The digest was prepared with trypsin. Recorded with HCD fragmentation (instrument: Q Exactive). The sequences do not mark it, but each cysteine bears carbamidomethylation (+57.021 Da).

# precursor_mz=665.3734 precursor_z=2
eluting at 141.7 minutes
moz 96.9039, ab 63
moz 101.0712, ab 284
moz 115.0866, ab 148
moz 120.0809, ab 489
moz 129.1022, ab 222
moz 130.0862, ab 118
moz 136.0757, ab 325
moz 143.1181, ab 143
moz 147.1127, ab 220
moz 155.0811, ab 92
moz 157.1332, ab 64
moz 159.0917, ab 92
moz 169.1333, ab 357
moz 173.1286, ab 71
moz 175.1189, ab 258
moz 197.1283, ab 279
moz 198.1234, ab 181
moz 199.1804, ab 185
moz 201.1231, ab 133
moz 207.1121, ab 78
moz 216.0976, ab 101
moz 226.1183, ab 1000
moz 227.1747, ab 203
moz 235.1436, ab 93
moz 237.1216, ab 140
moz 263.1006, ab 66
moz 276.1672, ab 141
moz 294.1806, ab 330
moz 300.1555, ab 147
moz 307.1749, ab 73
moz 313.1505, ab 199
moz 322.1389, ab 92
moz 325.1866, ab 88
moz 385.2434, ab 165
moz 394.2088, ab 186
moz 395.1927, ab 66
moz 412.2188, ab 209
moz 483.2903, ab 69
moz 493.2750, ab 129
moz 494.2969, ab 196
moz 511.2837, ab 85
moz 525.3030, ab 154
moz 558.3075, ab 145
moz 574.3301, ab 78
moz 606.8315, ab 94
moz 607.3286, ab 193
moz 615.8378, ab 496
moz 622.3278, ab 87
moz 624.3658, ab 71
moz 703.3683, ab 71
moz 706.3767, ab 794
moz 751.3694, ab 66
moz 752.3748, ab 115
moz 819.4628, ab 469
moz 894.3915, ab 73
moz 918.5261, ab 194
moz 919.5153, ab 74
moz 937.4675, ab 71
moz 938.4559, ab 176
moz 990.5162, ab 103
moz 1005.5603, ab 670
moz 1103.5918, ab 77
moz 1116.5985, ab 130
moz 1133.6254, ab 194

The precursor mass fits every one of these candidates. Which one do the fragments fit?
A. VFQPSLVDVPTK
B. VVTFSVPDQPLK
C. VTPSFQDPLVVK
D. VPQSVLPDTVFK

Which one? D, VPQSVLPDTVFK. The number of matched b and y ions is 2 for A, 2 for B, 3 for C and 14 for D.

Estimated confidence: 0.99
Assignments: Imm-Q = 101.0712; Imm-F = 120.0809; y1-H2O = 129.1022; y1-NH3 = 130.0862; y1 = 147.1127; a2 = 169.1333; internal-TV-CO = 173.1286; b2 = 197.1283; internal-PQ-CO = 198.1234; internal-TV = 201.1231; internal-QS = 216.0976; internal-PQ = 226.1183; y2 = 294.1806; b3-H2O = 307.1749; internal-PQS = 313.1505; b3 = 325.1866; b4-H2O = 394.2088; b4-NH3 = 395.1927; b4 = 412.2188; a5 = 483.2903; b5-H2O = 493.2750; y4 = 494.2969; b5 = 511.2837; internal-PQSVL = 525.3030; y10-H2O++ = 558.3075; y11-H2O++ = 606.8315; y11-NH3++ = 607.3286; y11++ = 615.8378; b6 = 624.3658; y6 = 706.3767; y7 = 819.4628; y8 = 918.5261; y9 = 1005.5603; y10-NH3 = 1116.5985; y10 = 1133.6254